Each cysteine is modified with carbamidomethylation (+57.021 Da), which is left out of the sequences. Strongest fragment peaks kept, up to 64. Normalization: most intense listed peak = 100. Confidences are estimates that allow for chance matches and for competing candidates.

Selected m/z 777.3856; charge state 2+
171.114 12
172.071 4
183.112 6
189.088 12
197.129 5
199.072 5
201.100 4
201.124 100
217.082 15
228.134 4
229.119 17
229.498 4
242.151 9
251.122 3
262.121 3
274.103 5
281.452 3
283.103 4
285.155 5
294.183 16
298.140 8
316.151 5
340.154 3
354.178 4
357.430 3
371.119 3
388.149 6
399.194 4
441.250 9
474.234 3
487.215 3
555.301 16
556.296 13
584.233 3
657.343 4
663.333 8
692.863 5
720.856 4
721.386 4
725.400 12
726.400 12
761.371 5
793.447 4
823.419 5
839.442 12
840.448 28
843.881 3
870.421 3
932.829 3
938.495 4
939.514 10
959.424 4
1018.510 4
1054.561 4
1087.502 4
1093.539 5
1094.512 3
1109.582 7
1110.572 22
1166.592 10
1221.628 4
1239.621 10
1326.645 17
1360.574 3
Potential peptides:
#1 DISEGNVNGINFFK (confidence 99%)
Mods: none | Monoisotopic mass: 1552.7522 Da | Precursor error: +2.9 ppm | Intensity explained: 42% | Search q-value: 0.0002
Annotation:
  201.12 a2
  229.12 b2
  294.18 y2
  555.30 y4
  725.40 y6
  839.44 y7
  441.25 y3
  663.33 y12²⁺
  298.14 b3-H2O
  1109.58 y10
  388.15 internal SEGN
  316.15 b3
  274.10 internal SEG
  285.16 internal NGI
  938.50 y8

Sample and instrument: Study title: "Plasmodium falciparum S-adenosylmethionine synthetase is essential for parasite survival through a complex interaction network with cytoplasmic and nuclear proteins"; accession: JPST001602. Sample details: organism: Plasmodium falciparum; strain: NF54; extract: streptavidin pull-down of biotinylated proteins; method: nanoLC-MS/MS Orbitrap Exploris 480 DDA positive mode. Digest: trypsin. Fragmented by HCD.